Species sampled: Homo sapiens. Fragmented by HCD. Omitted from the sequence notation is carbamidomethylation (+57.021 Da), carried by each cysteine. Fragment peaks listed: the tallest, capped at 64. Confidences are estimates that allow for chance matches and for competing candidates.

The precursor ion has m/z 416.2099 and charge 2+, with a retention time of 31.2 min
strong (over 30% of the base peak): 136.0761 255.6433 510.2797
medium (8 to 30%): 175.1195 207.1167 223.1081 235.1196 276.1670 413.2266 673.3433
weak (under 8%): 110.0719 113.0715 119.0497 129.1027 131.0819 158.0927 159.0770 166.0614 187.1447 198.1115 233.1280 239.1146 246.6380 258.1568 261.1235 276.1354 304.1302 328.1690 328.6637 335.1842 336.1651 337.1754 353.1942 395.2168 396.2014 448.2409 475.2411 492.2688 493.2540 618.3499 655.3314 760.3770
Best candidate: ASYPHTR
Match confidence: confident
PTMs: none | Backbone bonds with an ion: 6 of 6 | Protein: Beta-1,3-N-acetylglucosaminyltransferase lunatic fringe (LFNG, Q8NES3) | Measured neutral mass: 830.405 Da
Matched peaks: 175.1195 is y1, 276.1670 is y2, 413.2266 is y3, 510.2797 is y4, 255.6433 is y4^2, 673.3433 is y5, 337.1754 is y5^2, 760.3770 is y6, 159.0770 is b2, 158.0927 is y1-17, 258.1568 is y2-18, 395.2168 is y3-18, 396.2014 is y3-17, 492.2688 is y4-18, 493.2540 is y4-17, 246.6380 is y4-18^2, 655.3314 is y5-18, 328.1690 is y5-18^2, 328.6637 is y5-17^2, 304.1302 is b3-18, 131.0819 is a2, 233.1280 is int. YP-28, 235.1196 is int. PH, 239.1146 is int. HT, 261.1235 is int. YP, 336.1651 is int. PHT, 110.0719 is imm(H), 136.0761 is imm(Y)